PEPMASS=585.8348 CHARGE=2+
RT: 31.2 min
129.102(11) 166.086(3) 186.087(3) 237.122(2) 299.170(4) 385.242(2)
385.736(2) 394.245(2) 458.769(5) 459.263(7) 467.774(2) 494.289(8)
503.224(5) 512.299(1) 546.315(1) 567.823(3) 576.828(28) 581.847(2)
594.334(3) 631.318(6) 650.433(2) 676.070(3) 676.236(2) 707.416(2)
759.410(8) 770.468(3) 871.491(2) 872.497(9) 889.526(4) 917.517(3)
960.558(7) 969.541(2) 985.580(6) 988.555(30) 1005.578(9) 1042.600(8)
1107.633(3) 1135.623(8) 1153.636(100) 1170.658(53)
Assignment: QGLLKKHEAF 99%
Modified residues: none
Chemical formula: C54H87N15O14
Matched intensity: 56%
Cleavages seen: 8 of 9
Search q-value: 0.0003
Order not fixed by the main ion series: H7-E8
Labelled peaks:
129.102(11)[none] 166.086(3)[y1] 186.087(3)[b2] 237.122(2)[y2] 299.170(4)[b3] 385.242(2)[none]
385.736(2)[none] 394.245(2)[b4-H2O] 458.769(5)[b8-H2O++] 459.263(7)[b8-NH3++] 467.774(2)[b8++] 494.289(8)[b9-H2O++]
503.224(5)[y4] 512.299(1)[none] 546.315(1)[none] 567.823(3)[none] 576.828(28)[precursor-H2O++] 581.847(2)[none]
594.334(3)[none] 631.318(6)[y5] 650.433(2)[b6-H2O] 676.070(3)[none] 676.236(2)[none] 707.416(2)[none]
759.410(8)[y6] 770.468(3)[none] 871.491(2)[none] 872.497(9)[y7] 889.526(4)[none] 917.517(3)[b8-NH3]
960.558(7)[none] 969.541(2)[none] 985.580(6)[y8] 988.555(30)[b9-NH3] 1005.578(9)[b9] 1042.600(8)[y9]
1107.633(3)[none] 1135.623(8)[none] 1153.636(100)[none] 1170.658(53)[precursor]

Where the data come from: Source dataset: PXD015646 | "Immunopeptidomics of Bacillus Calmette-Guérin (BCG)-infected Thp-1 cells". PMA-differentiated THP-1 cells infected with BCG-GFP; lysis, immunoprecipitation with W6/32 (HLA class I), acid elution, RP-HPLC cleanup into two pooled fractions (odd/even); nanoLC-MS/MS on Orbitrap Fusion Lumos, HCD, searched with no enzyme specificity. The sample: organism: Homo sapiens infected with Mycobacterium bovis BCG; strain: THP-1; material: macrophage-like cells (PMA-differentiated); treatment: infection with BCG-GFP; extract: HLA class I-bound peptides (W6/32 immunoprecipitation); fraction: pooled odd HPLC fractions. A protease was not used on the sample before the peptides were measured. Spectra from Orbitrap Fusion Lumos.